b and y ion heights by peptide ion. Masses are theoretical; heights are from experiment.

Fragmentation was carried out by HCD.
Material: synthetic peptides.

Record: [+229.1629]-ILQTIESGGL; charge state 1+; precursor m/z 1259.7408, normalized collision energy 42
(132.102, 20) = y1,
(189.123, 20) = y2,
(343.254, 999) = b1,
(456.338, 519) = b2,
(584.397, 470) = b3,
(685.445, 160) = b4,
(798.529, 20) = b5,
(927.571, 20) = b6

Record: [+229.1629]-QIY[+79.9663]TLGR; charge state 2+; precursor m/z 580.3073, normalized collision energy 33
(175.119, 999) = y1,
(232.140, 759) = y2,
(345.224, 110) = y3,
(358.229, 689) = b1,
(446.272, 90) = y4,
(471.313, 370) = b2,
(689.302, 120) = y5,
(714.343, 210) = b3,
(802.386, 420) = y6,
(815.390, 579) = b4,
(928.474, 500) = b5,
(985.496, 480) = b6

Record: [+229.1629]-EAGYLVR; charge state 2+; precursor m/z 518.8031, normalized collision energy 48
(175.119, 849) = y1,
(274.187, 100) = y2,
(359.213, 280) = b1,
(387.271, 40) = y3,
(430.250, 200) = b2,
(487.271, 999) = b3,
(550.335, 20) = y4,
(607.356, 40) = y5,
(650.335, 579) = b4,
(678.393, 180) = y6,
(763.419, 80) = b5

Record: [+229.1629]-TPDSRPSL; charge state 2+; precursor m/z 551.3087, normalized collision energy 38
(219.134, 30) = y2,
(316.187, 230) = y3,
(331.218, 350) = b1,
(393.719, 280) = b5^2,
(442.245, 10) = b6^2,
(485.761, 70) = b7^2,
(543.298, 879) = b3,
(559.320, 999) = y5,
(630.330, 50) = b4,
(674.347, 10) = y6,
(771.400, 160) = y7

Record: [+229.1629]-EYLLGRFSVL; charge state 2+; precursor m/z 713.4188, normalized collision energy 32
(132.102, 50) = y1,
(231.170, 200) = y2,
(318.202, 20) = y3,
(359.213, 739) = b1,
(481.287, 629) = b6^2,
(522.276, 340) = b2,
(554.821, 140) = b7^2,
(598.337, 490) = b8^2,
(621.372, 40) = y5,
(635.360, 509) = b3,
(647.871, 999) = b9^2,
(678.393, 280) = y6,
(748.444, 529) = b4,
(791.477, 250) = y7,
(805.466, 120) = b5,
(904.561, 180) = y8,
(1067.625, 430) = y9,
(1195.667, 20) = b8